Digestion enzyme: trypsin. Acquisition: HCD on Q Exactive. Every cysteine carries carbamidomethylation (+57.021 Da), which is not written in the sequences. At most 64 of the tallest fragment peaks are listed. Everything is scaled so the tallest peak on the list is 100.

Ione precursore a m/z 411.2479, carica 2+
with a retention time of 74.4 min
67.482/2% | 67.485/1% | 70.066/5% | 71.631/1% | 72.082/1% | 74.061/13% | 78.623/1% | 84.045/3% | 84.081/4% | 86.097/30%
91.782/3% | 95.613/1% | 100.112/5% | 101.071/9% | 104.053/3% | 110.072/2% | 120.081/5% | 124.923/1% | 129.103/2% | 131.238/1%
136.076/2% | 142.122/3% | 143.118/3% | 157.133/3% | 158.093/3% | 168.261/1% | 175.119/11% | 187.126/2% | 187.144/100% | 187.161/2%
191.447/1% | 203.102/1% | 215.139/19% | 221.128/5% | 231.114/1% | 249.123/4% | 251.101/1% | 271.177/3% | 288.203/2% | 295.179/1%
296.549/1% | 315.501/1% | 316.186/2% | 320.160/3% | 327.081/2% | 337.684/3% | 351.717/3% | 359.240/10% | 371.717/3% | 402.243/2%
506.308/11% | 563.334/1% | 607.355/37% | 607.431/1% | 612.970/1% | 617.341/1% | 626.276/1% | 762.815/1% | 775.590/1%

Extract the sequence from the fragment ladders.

The precursor's neutral mass is 820.481 Da, given m/z 411.2479 and charge 2+.

y ladder, read from the C-terminal end, beginning with water plus a proton (19.018):
y1 175.119: +156.101 = R
y2 288.203: +113.084 = L/I
y3 359.240: +71.037 = A
y4 506.308: +147.068 = F
y5 607.355: +101.047 = T
Subtract the last y ion from the whole peptide (MH+): 214.13 = perhaps L/I + T (order unknown)

Here is the b series, read from the N-terminus and starting from a proton (1.007):
b2 215.139: +214.132 = perhaps L/I + T (order unknown)
b3 316.186: +101.047 = T

From these steps alone: <gap 214.132>TFALR. Leu and Ile weigh the same, so both are written L.

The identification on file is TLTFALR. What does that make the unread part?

Gap 214.132 -> TL (214.132)
Its calculated mass is 820.481 Da, and the precursor gives 820.481.

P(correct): 99%
Ions assigned: 74.061 -> a1+ | 86.097 -> immonium L/I | 120.081 -> immonium F | 158.093 -> y1-NH3+ | 175.119 -> y1+ | 187.144 -> a2+ | 215.139 -> b2+ | 221.128 -> internal-TF-CO | 231.114 -> internal-TF-H2O | 249.123 -> internal-TF | 271.177 -> y2-NH3+ | 288.203 -> y2+ | 295.179 -> y5-H2O++ | 316.186 -> b3+ | 320.160 -> internal-TFA | 351.717 -> y6-H2O++ | 359.240 -> y3+ | 402.243 -> precursor-H2O++ | 506.308 -> y4+ | 607.355 -> y5+